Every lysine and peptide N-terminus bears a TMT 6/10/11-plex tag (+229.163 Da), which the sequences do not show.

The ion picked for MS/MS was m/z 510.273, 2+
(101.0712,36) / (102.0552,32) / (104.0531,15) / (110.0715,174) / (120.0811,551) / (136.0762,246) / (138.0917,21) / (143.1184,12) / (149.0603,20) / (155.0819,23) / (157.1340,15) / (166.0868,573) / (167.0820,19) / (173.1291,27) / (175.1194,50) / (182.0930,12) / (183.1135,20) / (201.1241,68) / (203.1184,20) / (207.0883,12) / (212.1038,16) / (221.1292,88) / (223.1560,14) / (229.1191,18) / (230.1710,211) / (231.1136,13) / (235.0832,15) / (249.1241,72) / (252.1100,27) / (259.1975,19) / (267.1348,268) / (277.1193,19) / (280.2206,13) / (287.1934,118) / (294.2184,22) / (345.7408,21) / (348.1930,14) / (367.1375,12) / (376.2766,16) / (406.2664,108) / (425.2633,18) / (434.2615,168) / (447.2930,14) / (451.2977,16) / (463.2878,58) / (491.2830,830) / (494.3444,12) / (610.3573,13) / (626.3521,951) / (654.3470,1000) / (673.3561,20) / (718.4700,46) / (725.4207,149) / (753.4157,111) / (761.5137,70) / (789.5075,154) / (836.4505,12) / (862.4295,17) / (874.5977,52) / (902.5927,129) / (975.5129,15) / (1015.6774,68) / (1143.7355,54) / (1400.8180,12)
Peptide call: GFGYVTF
Certainty: firm
Matched intensity: 79%
Cleavages seen: 6 of 6
Neutral mass: 1018.531 Da
Specificity: one end was not made by the enzyme
Stretches of unproven order: none
Fragment matches: immonium F = 120.0811, immonium Y = 136.0762, y_1 = 166.0868, internal VT-CO = 173.1291, internal VT-H2O = 183.1135, internal VT = 201.1241, cleaved tag = 230.1710, y_2-H2O = 249.1241, a_1 = 259.1975, y_2 = 267.1348, b_1 = 287.1934, y_3-H2O = 348.1930, a_2 = 406.2664, b_2 = 434.2615, a_3 = 463.2878, b_3 = 491.2830, a_4 = 626.3521, b_4 = 654.3470, a_5 = 725.4207, b_5 = 753.4157, b_6-H2O = 836.4505

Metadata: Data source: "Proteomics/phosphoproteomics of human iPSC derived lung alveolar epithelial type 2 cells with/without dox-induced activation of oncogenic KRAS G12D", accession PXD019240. Sample from Homo sapiens. Experimental condition: strain: iPSC line with NKX2-1 GFP and SFTPC tdTomato reporters; material: iPSC-derived alveolar epithelial type 2 cells; genotype: doxycycline-inducible KRAS G12D in AAVS1; extract: whole proteome; tmt mix: doxycycline vs vehicle. The peptides come from proteins digested with trypsin. Instrument for these spectra: Q Exactive HF-X. The software merged each recognised isotope cluster into one peak at charge 1.